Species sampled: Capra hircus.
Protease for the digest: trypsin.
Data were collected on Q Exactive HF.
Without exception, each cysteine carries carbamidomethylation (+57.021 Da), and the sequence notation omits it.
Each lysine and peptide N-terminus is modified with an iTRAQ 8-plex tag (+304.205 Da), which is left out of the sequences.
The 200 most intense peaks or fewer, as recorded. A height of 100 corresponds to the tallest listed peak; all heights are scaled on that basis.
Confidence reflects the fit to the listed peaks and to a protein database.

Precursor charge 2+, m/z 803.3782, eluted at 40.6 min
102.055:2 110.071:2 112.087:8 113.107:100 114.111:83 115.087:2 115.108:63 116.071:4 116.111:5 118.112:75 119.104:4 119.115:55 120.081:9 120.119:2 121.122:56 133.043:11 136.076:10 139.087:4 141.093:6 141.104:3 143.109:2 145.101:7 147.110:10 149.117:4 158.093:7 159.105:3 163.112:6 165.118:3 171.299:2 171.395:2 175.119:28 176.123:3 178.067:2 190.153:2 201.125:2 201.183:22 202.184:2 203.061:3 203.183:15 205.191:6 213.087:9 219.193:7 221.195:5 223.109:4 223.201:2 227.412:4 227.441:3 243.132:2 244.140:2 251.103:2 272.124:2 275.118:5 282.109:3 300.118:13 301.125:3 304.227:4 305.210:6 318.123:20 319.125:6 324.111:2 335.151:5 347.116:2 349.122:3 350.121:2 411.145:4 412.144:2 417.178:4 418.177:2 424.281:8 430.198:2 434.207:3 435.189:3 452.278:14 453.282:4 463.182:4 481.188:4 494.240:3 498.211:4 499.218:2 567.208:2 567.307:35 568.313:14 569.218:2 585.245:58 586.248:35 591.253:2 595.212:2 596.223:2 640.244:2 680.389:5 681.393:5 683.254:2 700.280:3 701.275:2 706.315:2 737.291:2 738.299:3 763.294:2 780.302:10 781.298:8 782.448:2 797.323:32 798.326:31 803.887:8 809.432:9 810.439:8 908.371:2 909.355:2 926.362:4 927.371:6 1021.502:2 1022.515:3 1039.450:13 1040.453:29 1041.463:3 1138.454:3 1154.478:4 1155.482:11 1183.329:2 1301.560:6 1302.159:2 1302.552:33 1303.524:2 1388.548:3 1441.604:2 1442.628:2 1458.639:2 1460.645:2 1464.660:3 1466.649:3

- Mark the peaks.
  [(175.119, "y1"), (335.151, "y2"), (498.211, "y3"), (585.245, "y4"), (700.280, "y5"), (797.323, "y6"), (926.362, "y7"), (1039.450, "y8"), (1154.478, "y9"), (452.278, "b1"), (567.307, "b2"), (680.389, "b3"), (809.432, "b4"), (1021.502, "b6"), (158.093, "y1-NH3"), (318.123, "y2-NH3"), (481.188, "y3-NH3"), (683.254, "y5-NH3"), (780.302, "y6-NH3"), (424.281, "a1"), (213.087, "internal-PD"), (223.109, "internal-SY-CO"), (243.132, "internal-LE"), (251.103, "internal-SY"), (282.109, "internal-PDS-H2O"), (300.118, "internal-PDS"), (463.182, "internal-PDSY"), (102.055, "Imm-E"), (112.087, "Imm-R-NH3"), (133.043, "Imm-C(cam)"), (136.076, "Imm-Y"), (305.210, "whole tag"), (113.107, "reporter ion"), (114.111, "reporter ion"), (115.108, "reporter ion"), (116.111, "reporter ion"), (118.112, "reporter ion"), (119.104, "reporter ion"), (119.115, "reporter ion"), (120.119, "reporter ion"), (121.122, "reporter ion"), (176.123, "y1+i"), (319.125, "y2-NH3+i"), (453.282, "b1+i"), (499.218, "y3+i"), (568.313, "b2+i"), (586.248, "y4+i"), (798.326, "y6+i"), (810.439, "b4+i")]

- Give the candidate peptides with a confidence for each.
  FDLEPDSYCR (prob. 99%)

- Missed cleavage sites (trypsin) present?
  No missed cleavages.

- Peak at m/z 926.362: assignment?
  m/z 926.362 corresponds to y7, i.e. the last 7 residues (EPDSYCR), charge 1+.

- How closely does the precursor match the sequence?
  Since the calculated m/z is 803.3797, the error works out to -1.8 ppm.